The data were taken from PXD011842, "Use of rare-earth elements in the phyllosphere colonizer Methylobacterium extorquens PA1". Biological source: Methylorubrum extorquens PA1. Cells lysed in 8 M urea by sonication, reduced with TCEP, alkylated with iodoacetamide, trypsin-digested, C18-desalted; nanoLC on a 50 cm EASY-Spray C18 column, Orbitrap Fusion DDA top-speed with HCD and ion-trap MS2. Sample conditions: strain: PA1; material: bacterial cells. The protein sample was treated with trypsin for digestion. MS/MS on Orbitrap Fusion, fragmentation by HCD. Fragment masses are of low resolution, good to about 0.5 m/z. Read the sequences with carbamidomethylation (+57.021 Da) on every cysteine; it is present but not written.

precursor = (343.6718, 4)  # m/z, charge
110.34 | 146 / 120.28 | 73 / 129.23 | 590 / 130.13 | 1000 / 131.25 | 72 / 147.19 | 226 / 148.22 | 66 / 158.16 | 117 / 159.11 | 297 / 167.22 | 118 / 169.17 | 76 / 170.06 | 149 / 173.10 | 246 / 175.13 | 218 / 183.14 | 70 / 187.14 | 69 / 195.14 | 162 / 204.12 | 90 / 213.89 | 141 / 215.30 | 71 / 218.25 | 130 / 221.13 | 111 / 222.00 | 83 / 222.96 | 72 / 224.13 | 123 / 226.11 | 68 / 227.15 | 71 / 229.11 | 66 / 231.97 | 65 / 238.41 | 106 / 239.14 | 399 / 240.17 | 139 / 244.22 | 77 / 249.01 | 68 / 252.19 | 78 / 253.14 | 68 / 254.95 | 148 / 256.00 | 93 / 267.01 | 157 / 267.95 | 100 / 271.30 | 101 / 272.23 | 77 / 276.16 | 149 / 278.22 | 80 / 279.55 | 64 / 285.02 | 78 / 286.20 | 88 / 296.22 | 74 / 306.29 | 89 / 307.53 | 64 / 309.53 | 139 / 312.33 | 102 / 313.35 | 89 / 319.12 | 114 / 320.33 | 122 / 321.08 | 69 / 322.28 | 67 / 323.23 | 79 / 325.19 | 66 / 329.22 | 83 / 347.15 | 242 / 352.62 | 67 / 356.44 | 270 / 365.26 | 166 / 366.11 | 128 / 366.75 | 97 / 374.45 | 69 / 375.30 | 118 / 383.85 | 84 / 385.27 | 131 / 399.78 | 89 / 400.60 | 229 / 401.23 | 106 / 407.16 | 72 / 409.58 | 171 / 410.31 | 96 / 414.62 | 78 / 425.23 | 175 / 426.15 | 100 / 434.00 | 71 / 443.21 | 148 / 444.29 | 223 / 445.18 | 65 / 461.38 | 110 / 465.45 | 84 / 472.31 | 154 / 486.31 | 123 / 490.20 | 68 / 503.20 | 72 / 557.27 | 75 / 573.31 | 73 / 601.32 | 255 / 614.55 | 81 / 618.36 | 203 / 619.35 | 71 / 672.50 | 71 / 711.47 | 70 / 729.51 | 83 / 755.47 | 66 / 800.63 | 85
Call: THWESLDREAK (prob. 0.99)
Mods: none | Formula: C59H90N18O20 | Theoretical neutral mass: 1370.6579 Da | Mass error: +0.2 ppm | Intensity explained: 29% | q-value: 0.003 | Precursor neutral mass: 1370.658 Da | Residues the ladder does not order: T1-H2, E4-L6, D7-R8
Fragment annotation: [(130.13, "y1-NH3"), (129.23, "y1-H2O"), (239.14, "b2"), (159.11, "Imm-W"), (347.15, "y3"), (147.19, "y1"), (618.36, "y5"), (425.23, "b3"), (218.25, "y2"), (486.31, "y4-NH3"), (221.13, "b2-H2O"), (329.22, "y3-H2O"), (619.35, "y5 M+1")]